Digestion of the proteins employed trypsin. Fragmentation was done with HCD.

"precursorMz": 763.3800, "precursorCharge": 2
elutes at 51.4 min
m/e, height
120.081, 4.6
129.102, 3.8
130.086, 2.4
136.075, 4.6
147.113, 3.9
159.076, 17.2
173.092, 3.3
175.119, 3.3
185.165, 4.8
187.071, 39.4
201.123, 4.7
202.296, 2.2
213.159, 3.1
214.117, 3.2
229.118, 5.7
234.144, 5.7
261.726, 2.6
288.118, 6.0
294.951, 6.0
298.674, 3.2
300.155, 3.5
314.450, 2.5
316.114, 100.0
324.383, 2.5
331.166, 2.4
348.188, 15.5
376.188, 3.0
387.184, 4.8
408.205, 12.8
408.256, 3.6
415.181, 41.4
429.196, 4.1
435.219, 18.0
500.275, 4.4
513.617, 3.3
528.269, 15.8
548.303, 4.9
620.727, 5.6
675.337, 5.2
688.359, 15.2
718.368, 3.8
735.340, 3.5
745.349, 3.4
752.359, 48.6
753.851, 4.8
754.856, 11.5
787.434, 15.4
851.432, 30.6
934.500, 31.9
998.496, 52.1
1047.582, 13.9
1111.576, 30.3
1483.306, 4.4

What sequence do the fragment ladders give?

At charge 2+, a precursor m/z of 763.3800 gives a neutral mass of 1524.745 Da.

Stepping through the y ions from the C-terminus, beginning from water plus a proton (19.018):
y1 147.113: +128.095 = K
y2 234.144: +87.031 = S
y3 348.188: +114.044 = N
y4 435.219: +87.031 = S
y5 548.303: +113.084 = L/I
y7 752.359: +204.056 = possibly G + M(+15.99) (order not shown)
y8 851.432: +99.073 = V
y9 998.496: +147.064 = F
y10 1111.576: +113.080 = L/I
Difference between MH+ and the last y ion: 414.18 = a stretch of undetermined residues

With a proton (1.007) as the starting point, the b ladder from the N-terminus reads:
b ion 187.071: +186.064 = possibly W, or A + D, or E + G (order not shown)
b ion 316.114: +129.043 = E
b ion 415.181: +99.067 = V
b ion 528.269: +113.088 = L/I
b ion 675.337: +147.068 = F

Sequence with mass gaps: (186.064 Da)EVLFV(204.056 Da)LSNSK. I and L are not distinguished.

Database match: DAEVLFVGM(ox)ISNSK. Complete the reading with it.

186.064 = DA (calculated 186.064)
204.056 = GM(ox) (calculated 204.057)
The peptide's calculated mass is 1524.749 Da.

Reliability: firm
Ions assigned: 120.081 imm. F, 129.102 y1-H2O, 130.086 y1-NH3, 147.113 y1, 159.076 a2, 185.165 internal VL-CO, 187.071 b2, 201.123 internal IS, 213.159 internal VL, 229.118 internal EV, 234.144 y2, 288.118 a3, 300.155 internal AEV, 316.114 b3, 348.188 y3, 387.184 a4, 415.181 b4, 435.219 y4, 528.269 b5, 548.303 y5, 675.337 b6, 688.359 y7-CH4SO, 735.340 y7-NH3, 752.359 y7, 787.434 y8-CH4SO, 851.432 y8, 934.500 y9-CH4SO, 998.496 y9, 1047.582 y10-CH4SO, 1111.576 y10